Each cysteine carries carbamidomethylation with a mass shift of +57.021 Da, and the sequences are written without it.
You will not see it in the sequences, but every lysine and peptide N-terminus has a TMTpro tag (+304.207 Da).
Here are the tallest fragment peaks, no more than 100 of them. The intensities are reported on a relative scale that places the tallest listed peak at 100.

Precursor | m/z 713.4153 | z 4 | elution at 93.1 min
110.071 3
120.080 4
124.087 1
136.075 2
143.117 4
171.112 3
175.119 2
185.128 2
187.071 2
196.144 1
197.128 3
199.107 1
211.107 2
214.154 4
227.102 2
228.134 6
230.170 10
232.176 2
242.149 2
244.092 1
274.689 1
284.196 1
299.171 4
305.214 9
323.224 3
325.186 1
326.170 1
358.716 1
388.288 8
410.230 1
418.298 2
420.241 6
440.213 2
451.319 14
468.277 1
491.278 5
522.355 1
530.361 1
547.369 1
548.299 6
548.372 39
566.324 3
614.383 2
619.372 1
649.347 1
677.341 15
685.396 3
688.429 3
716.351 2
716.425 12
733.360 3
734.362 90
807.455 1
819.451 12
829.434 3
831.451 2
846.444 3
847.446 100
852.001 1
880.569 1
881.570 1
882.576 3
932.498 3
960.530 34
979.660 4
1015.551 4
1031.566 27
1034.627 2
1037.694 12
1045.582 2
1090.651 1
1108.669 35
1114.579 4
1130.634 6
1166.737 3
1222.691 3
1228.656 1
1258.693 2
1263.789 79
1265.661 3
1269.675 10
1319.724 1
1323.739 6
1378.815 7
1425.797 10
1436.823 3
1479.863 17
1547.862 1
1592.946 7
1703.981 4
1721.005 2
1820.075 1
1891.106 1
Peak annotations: 143.12 = internal-GL-CO | 171.11 = internal-GL | 185.13 = internal-LA | 187.07 = internal-GE | 199.11 = internal-PE-CO | 214.15 = internal-QI-CO | 227.10 = internal-PE | 228.13 = internal-VQ | 242.15 = internal-QI | 244.09 = internal-GEG | 274.69 = y2 2+ | 284.20 = internal-GLL | 299.17 = internal-AVQ | 305.21 = tag ion | 420.24 = b1 | 451.32 = y1 | 491.28 = b2 | 530.36 = y2-H2O | 548.30 = b3 | 548.37 = y2 | 619.37 = internal-EGK | 649.35 = a4 | 677.34 = b4 | 716.35 = b5-H2O | 716.43 = internal-PEGK | 734.36 = b5 | 819.45 = a6 | 829.43 = b6-H2O | 847.45 = b6 | 852.00 = y10-H2O 2+ | 960.53 = b7 | 1031.57 = b8 | 1037.69 = y4 | 1130.63 = b9 | 1166.74 = y5 | 1258.69 = b10 | 1263.79 = y6 | 1378.82 = y7 | 1479.86 = y8 | 1592.95 = y9 | 1703.98 = y10-NH3 | 1721.01 = y10 | 1820.08 = y11 | 1891.11 = y12
Candidate sequences:
1) DAGEGLLAVQITDPEGKPK	firm
Modified residues: only the fixed ones
Molecular formula: C108[13C]21H215N25[15N]6O39
Calculated mass: 2849.6320 Da
Precursor mass error: +0.0 ppm
Matched intensity: 76%
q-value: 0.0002
Observed mass: 2849.632 Da
Order taken from the database: G16-K17

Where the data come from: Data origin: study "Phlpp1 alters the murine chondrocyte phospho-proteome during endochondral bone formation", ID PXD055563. The sample derives from Mus musculus. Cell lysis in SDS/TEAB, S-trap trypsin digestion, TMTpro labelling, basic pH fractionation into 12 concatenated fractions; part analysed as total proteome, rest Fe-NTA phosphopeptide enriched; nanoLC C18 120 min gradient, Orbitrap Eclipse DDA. The sample: material: chondrocytes; extract: total protein (unenriched); fraction: 03. Proteolytic enzyme: trypsin.